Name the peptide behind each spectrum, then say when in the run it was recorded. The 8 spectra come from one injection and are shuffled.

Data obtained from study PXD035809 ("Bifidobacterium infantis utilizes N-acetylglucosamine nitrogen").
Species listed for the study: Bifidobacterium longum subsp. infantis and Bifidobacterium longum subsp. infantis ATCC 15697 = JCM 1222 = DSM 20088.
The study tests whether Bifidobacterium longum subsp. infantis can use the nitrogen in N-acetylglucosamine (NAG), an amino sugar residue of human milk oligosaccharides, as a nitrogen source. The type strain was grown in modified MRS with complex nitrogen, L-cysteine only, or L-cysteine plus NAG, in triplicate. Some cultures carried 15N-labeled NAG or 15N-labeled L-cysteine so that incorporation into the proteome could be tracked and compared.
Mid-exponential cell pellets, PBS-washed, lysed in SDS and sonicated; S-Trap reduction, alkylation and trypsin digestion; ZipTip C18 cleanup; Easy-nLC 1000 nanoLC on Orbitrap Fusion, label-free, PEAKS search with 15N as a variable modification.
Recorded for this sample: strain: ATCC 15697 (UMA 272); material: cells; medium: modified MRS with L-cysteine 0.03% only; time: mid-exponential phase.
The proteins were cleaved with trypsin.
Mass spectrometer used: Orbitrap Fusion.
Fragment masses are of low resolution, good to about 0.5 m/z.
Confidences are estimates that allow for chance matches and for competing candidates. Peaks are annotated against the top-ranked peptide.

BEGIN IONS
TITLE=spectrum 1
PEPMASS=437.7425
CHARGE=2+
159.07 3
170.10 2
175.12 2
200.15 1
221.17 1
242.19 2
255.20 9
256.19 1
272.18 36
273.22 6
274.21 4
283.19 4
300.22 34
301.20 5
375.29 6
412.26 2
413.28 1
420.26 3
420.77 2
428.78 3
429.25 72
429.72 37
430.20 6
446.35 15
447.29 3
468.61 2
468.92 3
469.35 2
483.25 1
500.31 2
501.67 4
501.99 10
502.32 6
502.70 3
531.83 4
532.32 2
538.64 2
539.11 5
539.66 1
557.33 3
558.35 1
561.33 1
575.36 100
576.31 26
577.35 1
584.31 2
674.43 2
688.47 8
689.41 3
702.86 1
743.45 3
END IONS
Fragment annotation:
175.12,y1
274.21,y2
375.29,y3
446.35,y4
575.36,y5
688.47,y6
300.22,b2
500.31,b4
557.33,y5-H2O
283.19,b2-NH3
412.26,b3-NH3
272.18,a2
428.78,precursor-H2O++
429.72,precursor-NH3++
447.29,y4 isotope
576.31,y5 isotope
689.41,y6 isotope
Proposed peptide: WLEATVR (almost certain, 99%)
RT (min): 23.5

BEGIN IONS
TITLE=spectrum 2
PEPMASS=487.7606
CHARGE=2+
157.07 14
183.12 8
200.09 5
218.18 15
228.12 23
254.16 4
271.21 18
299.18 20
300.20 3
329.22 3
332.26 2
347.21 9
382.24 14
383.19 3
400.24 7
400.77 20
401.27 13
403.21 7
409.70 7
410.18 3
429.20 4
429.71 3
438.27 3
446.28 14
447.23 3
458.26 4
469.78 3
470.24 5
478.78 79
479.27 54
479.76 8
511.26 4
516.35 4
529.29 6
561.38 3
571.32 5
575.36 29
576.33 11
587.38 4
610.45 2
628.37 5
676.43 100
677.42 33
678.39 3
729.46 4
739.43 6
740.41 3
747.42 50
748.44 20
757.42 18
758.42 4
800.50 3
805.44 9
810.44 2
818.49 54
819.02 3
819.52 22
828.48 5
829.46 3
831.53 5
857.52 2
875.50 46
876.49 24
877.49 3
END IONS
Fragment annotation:
218.18,y2
347.21,y3
446.28,y4
575.36,y5
676.43,y6
747.42,y7
818.49,y8
875.50,y9
438.27,y9++
157.07,b2
228.12,b3
299.18,b4
400.24,b5
529.29,b6
628.37,b7
757.42,b8
828.48,b9
329.22,y3-H2O
400.77,y8-H2O++
857.52,y9-H2O
382.24,b5-H2O
511.26,b6-H2O
610.45,b7-H2O
739.43,b8-H2O
810.44,b9-H2O
271.21,a4
478.78,precursor-H2O++
383.19,b5-H2O isotope
447.23,y4 isotope
576.33,y5 isotope
677.42,y6 isotope
740.41,b8-H2O isotope
748.44,y7 isotope
758.42,b8 isotope
829.46,b9 isotope
876.49,y9 isotope
Proposed peptide: VGAATEVEAK (almost certain, 99%)
RT (min): 15.2

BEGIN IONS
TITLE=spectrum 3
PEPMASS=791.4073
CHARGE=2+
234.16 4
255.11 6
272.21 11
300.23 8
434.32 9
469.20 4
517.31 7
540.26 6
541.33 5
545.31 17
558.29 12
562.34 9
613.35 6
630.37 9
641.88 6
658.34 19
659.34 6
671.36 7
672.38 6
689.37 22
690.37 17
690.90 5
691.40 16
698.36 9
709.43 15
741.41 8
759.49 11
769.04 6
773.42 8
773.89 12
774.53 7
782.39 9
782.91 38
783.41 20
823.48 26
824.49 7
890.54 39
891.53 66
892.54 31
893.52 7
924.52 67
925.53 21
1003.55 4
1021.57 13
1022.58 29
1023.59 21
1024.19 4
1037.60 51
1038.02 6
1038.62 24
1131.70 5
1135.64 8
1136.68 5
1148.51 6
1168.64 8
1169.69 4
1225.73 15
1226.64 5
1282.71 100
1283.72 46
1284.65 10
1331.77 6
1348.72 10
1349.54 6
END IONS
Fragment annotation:
234.16,y2
434.32,y4
562.34,y5
709.43,y6
823.48,y7
924.52,y8
1037.60,y9
1168.64,y10
1225.73,y11
613.35,y11++
1282.71,y12
641.88,y12++
698.36,y13++
300.23,b2
545.31,b5
658.34,b6
759.49,b7
1148.51,b10
1348.72,b12
689.37,y13-H2O++
741.41,b7-H2O
1003.55,b9-NH3
1131.70,b10-NH3
1331.77,b12-NH3
272.21,a2
517.31,a5
630.37,a6
782.39,precursor-H2O++
659.34,b6 isotope
824.49,y7 isotope
925.53,y8 isotope
1169.69,y10 isotope
1226.64,y11 isotope
1283.72,y12 isotope
1349.54,b12 isotope
Proposed peptide: WLGGMLTNFQTVSK (almost certain, 99%)
RT (min): 35.9

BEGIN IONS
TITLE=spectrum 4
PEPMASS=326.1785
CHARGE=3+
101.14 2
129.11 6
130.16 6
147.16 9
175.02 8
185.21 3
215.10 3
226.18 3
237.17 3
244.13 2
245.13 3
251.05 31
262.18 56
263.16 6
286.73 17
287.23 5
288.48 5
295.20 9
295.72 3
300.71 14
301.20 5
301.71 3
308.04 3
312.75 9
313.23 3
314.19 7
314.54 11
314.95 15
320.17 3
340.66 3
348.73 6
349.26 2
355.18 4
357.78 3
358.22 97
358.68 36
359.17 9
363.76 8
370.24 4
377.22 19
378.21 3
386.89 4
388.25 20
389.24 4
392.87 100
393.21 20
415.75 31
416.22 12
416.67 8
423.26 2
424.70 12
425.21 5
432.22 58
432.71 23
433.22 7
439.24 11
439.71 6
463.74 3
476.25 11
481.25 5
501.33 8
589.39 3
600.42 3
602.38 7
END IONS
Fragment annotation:
147.16,y1
262.18,y2
377.22,y3
476.25,y4
589.39,y5
295.20,y5++
363.76,y6++
432.22,y7++
388.25,b3
501.33,b4
600.42,b5
300.71,b5++
358.22,b6++
415.75,b7++
129.11,y1-H2O
244.13,y2-H2O
370.24,b3-H2O
251.05,b4++ or b2
378.21,y3 isotope
389.24,b3 isotope
Proposed peptide: LHHLVDDK (almost certain, 99%)
RT (min): 11.7

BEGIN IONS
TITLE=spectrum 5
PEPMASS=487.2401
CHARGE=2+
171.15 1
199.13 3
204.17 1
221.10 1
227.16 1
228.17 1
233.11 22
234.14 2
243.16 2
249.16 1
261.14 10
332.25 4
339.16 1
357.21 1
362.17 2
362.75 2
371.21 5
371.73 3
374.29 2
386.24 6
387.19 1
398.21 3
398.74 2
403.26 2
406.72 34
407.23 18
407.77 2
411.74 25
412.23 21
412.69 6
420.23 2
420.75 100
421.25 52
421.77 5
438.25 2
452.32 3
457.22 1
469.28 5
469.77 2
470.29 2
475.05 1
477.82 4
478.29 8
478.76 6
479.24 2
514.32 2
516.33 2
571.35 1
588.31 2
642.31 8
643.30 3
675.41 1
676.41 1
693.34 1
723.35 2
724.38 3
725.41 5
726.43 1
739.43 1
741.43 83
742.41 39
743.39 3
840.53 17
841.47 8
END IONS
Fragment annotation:
233.11,y2
332.25,y3
403.26,y4
588.31,y6
725.41,y7
386.24,b3
514.32,b4
642.31,b6
741.43,b7
840.53,b8
420.75,b8++
724.38,b7-NH3
411.74,b8-H2O++
478.29,precursor-H2O++
387.19,b3 isotope
643.30,b6 isotope
726.43,y7 isotope
742.41,b7 isotope
841.47,b8 isotope
Proposed peptide: TFHQGAVVD (almost certain, 99%)
RT (min): 17.9

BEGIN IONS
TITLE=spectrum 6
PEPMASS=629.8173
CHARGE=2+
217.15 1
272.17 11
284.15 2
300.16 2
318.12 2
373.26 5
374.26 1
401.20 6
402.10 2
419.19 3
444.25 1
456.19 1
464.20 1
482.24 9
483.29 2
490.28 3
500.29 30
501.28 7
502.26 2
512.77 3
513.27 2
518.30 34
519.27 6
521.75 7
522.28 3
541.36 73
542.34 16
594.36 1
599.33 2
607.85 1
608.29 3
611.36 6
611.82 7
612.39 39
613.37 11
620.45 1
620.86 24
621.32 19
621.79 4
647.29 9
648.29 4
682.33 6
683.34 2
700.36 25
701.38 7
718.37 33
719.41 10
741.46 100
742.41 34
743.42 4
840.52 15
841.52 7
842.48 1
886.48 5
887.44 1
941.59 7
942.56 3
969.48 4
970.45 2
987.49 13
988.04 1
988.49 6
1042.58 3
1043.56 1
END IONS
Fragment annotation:
272.17,y2
373.26,y3
541.36,y5
612.39,y6
741.46,y7
840.52,y8
941.59,y9
1042.58,y10
521.75,y10++
217.15,b2
318.12,b3
419.19,b4
518.30,b5
647.29,b6
718.37,b7
886.48,b9
987.49,b10
401.20,b4-H2O
500.29,b5-H2O
700.36,b7-H2O
969.48,b10-H2O
490.28,a5
620.86,precursor-H2O++
374.26,y3 isotope
402.10,b4-H2O isotope
519.27,b5 isotope
542.34,y5 isotope
613.37,y6 isotope
648.29,b6 isotope
719.41,b7 isotope
742.41,y7 isotope
841.52,y8 isotope
887.44,b9 isotope
942.56,y9 isotope
970.45,b10-H2O isotope
1043.56,y10 isotope
Proposed peptide: TDTTVEAPATPR (almost certain, 99%)
RT (min): 18.9

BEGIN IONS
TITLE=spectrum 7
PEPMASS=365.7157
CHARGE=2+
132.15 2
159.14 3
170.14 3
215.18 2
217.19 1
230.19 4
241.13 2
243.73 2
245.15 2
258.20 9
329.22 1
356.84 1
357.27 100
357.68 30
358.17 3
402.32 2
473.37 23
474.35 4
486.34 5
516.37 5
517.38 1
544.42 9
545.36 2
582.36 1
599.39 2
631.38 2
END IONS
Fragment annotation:
402.32,y4
473.37,y5
544.42,y6
258.20,b2
329.22,b3
230.19,a2
357.68,precursor-NH3++
474.35,y5 isotope
545.36,y6 isotope
Proposed peptide: WAALAAK (highly likely, 95%)
RT (min): 20.9

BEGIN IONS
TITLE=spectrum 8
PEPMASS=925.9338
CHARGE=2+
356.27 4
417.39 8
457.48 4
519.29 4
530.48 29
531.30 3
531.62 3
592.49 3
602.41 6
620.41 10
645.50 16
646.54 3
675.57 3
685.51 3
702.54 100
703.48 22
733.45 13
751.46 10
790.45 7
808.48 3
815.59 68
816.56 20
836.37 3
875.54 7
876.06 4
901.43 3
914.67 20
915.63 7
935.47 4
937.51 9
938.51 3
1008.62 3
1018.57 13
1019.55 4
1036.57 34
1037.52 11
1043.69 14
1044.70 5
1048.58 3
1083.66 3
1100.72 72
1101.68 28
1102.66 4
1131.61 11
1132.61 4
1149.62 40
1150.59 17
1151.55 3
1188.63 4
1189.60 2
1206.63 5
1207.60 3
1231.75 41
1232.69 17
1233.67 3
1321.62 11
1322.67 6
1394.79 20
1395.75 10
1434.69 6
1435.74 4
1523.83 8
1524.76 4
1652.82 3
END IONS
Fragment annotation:
417.39,y3
530.48,y4
645.50,y5
702.54,y6
815.59,y7
914.67,y8
1043.69,y9
1100.72,y10
1231.75,y11
1394.79,y12
1523.83,y13
1652.82,y14
875.54,y15++
457.48,b4
620.41,b5
751.46,b6
808.48,b7
937.51,b8
1036.57,b9
1149.62,b10
1206.63,b11
1321.62,b12
1434.69,b13
685.51,y6-NH3
1083.66,y10-NH3
602.41,b5-H2O
733.45,b6-H2O
790.45,b7-H2O
1018.57,b9-H2O
1131.61,b10-H2O
1188.63,b11-H2O
592.49,a5
1008.62,a9
531.30,y4 isotope
646.54,y5 isotope
703.48,y6 isotope
816.56,y7 isotope
915.63,y8 isotope
938.51,b8 isotope
1037.52,b9 isotope
1044.70,y9 isotope
1101.68,y10 isotope
1132.61,b10-H2O isotope
1150.59,b10 isotope
1189.60,b11-H2O isotope
1207.60,b11 isotope
1232.69,y11 isotope
1322.67,b12 isotope
1395.75,y12 isotope
1435.74,b13 isotope
1524.76,y13 isotope
Proposed peptide: TPEEYMGEVIGDLNQR (almost certain, 99%)
RT (min): 34.8